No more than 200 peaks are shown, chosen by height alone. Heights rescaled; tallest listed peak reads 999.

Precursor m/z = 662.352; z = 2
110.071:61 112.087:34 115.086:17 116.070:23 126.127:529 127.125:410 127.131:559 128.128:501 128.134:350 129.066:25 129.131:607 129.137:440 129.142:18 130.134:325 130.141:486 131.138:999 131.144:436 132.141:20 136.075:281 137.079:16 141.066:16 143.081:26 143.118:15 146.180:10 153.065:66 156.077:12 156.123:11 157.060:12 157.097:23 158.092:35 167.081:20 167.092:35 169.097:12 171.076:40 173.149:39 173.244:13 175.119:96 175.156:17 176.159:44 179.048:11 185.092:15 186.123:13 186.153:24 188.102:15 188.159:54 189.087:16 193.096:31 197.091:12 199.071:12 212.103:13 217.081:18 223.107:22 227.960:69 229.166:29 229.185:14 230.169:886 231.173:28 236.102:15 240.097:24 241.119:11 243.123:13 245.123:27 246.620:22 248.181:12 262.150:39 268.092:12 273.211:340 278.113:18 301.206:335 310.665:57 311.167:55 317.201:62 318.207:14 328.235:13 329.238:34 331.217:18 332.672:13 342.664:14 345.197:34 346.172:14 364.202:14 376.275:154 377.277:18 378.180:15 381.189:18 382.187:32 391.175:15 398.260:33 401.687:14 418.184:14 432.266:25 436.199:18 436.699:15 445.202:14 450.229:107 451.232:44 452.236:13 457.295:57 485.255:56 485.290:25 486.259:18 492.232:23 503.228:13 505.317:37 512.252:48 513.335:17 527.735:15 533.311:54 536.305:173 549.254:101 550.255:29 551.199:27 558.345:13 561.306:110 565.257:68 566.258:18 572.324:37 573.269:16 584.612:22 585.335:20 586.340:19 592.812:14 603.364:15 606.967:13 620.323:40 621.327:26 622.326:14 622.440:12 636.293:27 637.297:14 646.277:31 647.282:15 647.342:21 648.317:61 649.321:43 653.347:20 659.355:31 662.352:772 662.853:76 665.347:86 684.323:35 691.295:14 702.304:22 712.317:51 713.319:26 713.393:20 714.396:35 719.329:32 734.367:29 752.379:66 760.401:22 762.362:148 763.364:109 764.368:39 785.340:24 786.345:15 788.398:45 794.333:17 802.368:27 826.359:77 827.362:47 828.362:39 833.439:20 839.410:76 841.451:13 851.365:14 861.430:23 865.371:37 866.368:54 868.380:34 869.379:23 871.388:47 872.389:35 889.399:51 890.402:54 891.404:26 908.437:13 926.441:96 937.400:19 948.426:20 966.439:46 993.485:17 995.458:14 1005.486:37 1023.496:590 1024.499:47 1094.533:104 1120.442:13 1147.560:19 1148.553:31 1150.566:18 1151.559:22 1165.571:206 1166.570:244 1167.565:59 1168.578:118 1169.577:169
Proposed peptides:
1. [TMT6plex]-APSSSEC[Carbamidomethyl]K[TMT6plex]: confident
Modifications: a TMT 6/10/11-plex tag on the N-terminus, carbamidomethylation on C7 and a TMT 6/10/11-plex tag on K8; Matched intensity: 65%
Marked peaks: y1 (376.275) | y2 (536.305) | y3 (665.347) | y4 (752.379) | y5 (839.410) | y6 (926.441) | y7 (1023.496) | y7 2+ (512.252) | b1 (301.206) | b2 (398.260) | b3 (485.290) | b4 (572.324) | b5 (659.355) | b6 (788.398) | b7 (948.426) | y3-H2O (647.342) | y3-NH3 (648.317) | y4-H2O (734.367) | y6-H2O (908.437) | y7-H2O (1005.486) | a1 (273.211) | a3 (457.295) | a6 (760.401) | precursor-H2O 2+ (653.347) | precursor 2+ (662.352) | tag ion (230.169) | reporter ion (126.127) | reporter ion (127.125) | reporter ion (127.131) | reporter ion (128.128) | reporter ion (128.134) | reporter ion (129.131) | reporter ion (129.137) | reporter ion (129.142) | reporter ion (130.134) | reporter ion (130.141) | reporter ion (131.138) | reporter ion (131.144) | reporter ion isotope (132.141) | tag ion isotope (231.173) | y1 isotope (377.277) | y3-NH3 isotope (649.321) | precursor 2+ isotope (662.853) | y7 isotope (1024.499)

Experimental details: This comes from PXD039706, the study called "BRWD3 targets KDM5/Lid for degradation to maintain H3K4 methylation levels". Organism: Drosophila melanogaster. Sample details: material: embryos; time: 18-24 h after egg laying; extract: anti-HA immunoprecipitation; mixed conditions: BRWD3-HA IP and Oregon-R control IP, 3 replicates each. Protein digestion was performed with trypsin. Instrument and fragmentation method: Orbitrap Fusion, HCD.